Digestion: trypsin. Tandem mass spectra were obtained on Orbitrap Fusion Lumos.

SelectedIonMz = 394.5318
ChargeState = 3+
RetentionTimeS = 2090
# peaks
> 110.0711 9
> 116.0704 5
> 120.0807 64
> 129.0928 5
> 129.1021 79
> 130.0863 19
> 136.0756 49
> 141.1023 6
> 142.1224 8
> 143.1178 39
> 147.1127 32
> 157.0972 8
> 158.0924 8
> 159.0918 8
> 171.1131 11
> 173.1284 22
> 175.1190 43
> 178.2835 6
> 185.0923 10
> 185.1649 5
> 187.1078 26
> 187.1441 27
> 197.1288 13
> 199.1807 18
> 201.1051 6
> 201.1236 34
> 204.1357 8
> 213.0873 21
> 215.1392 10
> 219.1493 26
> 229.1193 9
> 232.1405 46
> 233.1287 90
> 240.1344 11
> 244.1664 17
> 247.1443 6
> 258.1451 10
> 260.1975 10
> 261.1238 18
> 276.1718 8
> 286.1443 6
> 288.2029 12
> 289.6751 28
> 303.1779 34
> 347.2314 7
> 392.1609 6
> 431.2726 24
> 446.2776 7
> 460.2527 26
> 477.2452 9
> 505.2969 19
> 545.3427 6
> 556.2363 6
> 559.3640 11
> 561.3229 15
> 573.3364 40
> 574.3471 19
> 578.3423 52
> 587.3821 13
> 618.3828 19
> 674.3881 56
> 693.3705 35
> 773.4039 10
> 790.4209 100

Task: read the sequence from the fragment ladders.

Neutral precursor mass: 1180.574 Da, from m/z 394.5318 at charge 3+.

y ladder as read from the C-terminus, with water plus a proton (19.018) as the base:
y1 175.1190: +156.1012 = R
y2 303.1779: +128.0589 = Q
y3 431.2726: +128.0947 = K
y4 578.3423: +147.0697 = F
y5 693.3705: +115.0282 = D
y6 790.4209: +97.0504 = P
How far from the last y ion to MH+? 391.16 = a gap, not read here

Partial sequence: {391.16}PDFKQR.

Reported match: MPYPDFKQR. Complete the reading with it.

MPY weighs 391.157, for the gap of 391.16.
Calculated mass 1180.570 Da; observed 1180.574 Da.

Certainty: firm, 99%
Fragment assignments: 790.4209 y6+; 120.0807 imm. F; 578.3423 y4+; 136.0756 imm. Y; 175.1190 y1+; 693.3705 y5+; 303.1779 y2+; 289.6751 y4++; 431.2726 y3+; 477.2452 y7++; 158.0924 y1-NH3+; 392.1609 b3+; 201.1051 a2+